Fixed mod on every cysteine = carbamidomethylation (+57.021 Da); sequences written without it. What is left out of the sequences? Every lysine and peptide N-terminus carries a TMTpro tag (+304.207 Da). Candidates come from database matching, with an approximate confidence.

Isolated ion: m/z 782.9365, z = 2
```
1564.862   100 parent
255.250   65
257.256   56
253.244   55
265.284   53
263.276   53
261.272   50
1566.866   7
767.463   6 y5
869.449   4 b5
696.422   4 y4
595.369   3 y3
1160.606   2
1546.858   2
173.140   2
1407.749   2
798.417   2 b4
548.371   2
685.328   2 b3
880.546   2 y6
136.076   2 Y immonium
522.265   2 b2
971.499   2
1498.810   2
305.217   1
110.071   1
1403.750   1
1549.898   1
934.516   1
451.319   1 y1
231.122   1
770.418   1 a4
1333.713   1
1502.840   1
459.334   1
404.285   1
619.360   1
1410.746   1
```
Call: GCYLATGSK (good, 90%)
Mods: only the fixed ones | Formula: C56[13C]14H115N13[15N]4O20S | Bonds covered: 6 of 8 | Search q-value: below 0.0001

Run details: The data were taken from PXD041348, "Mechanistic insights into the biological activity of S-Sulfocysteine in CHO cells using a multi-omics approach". The sample comes from Cricetulus griseus. Conditions of this sample: run type: fraction series; strain: CHO-K1 GS; material: cells; extract: tryptic peptides, high pH reversed-phase fraction; fraction: fraction 3. Protein cleavage by trypsin. Measured on timsTOF Pro.